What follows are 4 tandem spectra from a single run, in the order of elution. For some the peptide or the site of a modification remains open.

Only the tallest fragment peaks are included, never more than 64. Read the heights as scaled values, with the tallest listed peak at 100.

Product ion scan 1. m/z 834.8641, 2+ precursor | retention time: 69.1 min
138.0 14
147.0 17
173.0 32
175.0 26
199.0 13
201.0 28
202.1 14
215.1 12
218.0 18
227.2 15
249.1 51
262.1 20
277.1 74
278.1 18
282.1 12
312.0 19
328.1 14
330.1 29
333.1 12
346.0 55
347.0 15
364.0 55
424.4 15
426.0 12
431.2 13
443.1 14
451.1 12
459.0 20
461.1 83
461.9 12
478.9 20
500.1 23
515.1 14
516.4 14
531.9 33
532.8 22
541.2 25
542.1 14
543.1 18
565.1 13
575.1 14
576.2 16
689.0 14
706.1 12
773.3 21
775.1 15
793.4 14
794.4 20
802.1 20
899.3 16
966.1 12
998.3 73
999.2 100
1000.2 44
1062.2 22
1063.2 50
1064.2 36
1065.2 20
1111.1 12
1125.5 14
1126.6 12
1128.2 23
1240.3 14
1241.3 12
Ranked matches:
1. FESLEPEM[+15.9949]NN[+0.9840]QASR: 55%
2. FESLEPEM[+15.9949]N[+0.9840]NQASR: 10%
3. something unlisted: 35%
What each peak is (top candidate): y1 (175.0), a2 (249.1), y2 (262.1), b2 (277.1), y3 (333.1), b3-H2O (346.0), b3 (364.0), y4-H2O (443.1), y4 (461.1), y4 isotope (461.9), y9(2+) (531.9), y5 (576.2), y9 (1063.2), y9 isotope (1064.2)

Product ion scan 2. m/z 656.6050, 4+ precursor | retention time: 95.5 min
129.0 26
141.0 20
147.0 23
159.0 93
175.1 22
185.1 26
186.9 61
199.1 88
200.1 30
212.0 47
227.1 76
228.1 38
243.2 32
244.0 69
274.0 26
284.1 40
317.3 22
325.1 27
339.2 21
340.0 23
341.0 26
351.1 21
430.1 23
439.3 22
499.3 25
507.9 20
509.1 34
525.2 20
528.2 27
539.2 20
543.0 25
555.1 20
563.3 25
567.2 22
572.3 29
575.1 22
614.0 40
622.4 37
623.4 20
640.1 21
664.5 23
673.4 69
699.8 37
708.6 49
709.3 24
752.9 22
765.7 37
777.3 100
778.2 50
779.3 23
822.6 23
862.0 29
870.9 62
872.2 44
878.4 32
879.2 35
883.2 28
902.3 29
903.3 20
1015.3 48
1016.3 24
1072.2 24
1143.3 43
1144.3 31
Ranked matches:
1. LLLEN[+0.9840]NANPNLATTAGHTPLHIAAR: 30%
2. LLLENN[+0.9840]ANPNLATTAGHTPLHIAAR: 30%
3. LLLENNAN[+0.9840]PNLATTAGHTPLHIAAR: 30%
Source protein: Ankyrin-1 (ANK1, P16157)
Location: 488-512
What each peak is (top candidate): y3(2+) (159.0), y1 (175.1), a2 (199.1), b2 (227.1), y5(2+) (284.1), b3 (340.0), y4 (430.1), y5 (567.2), y11(2+) (572.3), y13(2+) (673.4), y14(2+) (708.6), y15(2+) (765.7), y7 (777.3), y7 isotope (778.2), y16(2+) (822.6), y17-H2O(2+) (862.0), y17(2+) (870.9), y8 (878.4), b8 (883.2), y9 (1015.3), y9 isotope (1016.3)

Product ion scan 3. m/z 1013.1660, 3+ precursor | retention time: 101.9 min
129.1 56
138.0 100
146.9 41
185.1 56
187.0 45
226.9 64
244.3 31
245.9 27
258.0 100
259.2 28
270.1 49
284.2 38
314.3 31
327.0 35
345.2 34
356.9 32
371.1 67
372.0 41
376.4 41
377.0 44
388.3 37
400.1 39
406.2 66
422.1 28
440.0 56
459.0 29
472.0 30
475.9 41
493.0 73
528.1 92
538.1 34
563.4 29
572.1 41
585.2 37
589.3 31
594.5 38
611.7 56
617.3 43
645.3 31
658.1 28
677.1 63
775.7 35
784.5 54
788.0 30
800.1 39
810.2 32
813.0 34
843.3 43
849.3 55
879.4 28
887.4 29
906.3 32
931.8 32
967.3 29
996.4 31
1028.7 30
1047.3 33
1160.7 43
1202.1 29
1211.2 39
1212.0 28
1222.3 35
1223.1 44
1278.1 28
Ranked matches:
1. VLGEAM[+15.9949]TGISQNAKN[+0.9840]GNLPEFGDAISTASK: 50%
2. VLGEAM[+15.9949]TGISQN[+0.9840]AKNGNLPEFGDAISTASK: 15%
3. VLGEAM[+15.9949]TGISQ[+0.9840]NAKNGNLPEFGDAISTASK: 10%
4. VLGEAM[+15.9949]TGISQNAKNGN[+0.9840]LPEFGDAISTASK: 10%
Source protein: Talin-1 (TLN1, Q9Y490)
Location: 1402-1431
What each peak is (top candidate): y1-H2O (129.1), y1 (146.9), a2 (185.1), b3 (270.1), y4 (406.2), y5 (493.0), y11(2+) (563.4), b6 (617.3), y7 (677.1), y9 (849.3), y10 (996.4), y23(2+) (1160.7), y24-H2O(2+) (1202.1), y24(2+) (1211.2), y12 (1222.3)

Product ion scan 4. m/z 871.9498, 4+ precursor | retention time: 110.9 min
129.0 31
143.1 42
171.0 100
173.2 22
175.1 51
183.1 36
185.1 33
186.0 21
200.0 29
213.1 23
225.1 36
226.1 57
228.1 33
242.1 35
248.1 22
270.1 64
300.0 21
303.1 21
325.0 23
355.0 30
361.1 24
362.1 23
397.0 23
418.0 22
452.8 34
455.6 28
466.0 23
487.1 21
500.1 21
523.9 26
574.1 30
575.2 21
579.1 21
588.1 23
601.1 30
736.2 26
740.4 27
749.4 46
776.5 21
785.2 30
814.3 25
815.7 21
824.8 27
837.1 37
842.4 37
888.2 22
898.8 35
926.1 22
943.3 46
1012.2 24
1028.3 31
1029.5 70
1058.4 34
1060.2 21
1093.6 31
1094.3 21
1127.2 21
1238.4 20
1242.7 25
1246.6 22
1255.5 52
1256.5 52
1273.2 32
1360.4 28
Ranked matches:
1. VAVIQFSDDPKVEFLLN[+0.9840]AHSSKDEVQNAVQR: 90%
Theoretical neutral mass: 3483.7634 Da
Source protein: Collagen alpha-3(VI) chain (COL6A3, P12111)
Location: 1271-1301
What each peak is: a2 (143.1), b2 (171.0), y1 (175.1), a3 (242.1), b3 (270.1), y2 (303.1), y13(2+) (749.4), y7 (814.3), y15(2+) or b8-H2O (842.4), y16(2+) (898.8), y8 or y25(3+) (943.3), y18(2+) (1029.5), y9 (1058.4), y19(2+) (1093.6), y22-H2O(2+) (1246.6), y22(2+) (1255.5), y11-NH3 (1256.5)

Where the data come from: The sample originates from Homo sapiens. Recorded for this sample: run type: fraction series; material: subcutaneous adipose tissue; fraction: gel slice 1. Peptides were produced with trypsin as the protease. Spectra were acquired on Orbitrap Fusion Lumos. Fragments were measured at unit resolution, so match them within 0.5 m/z.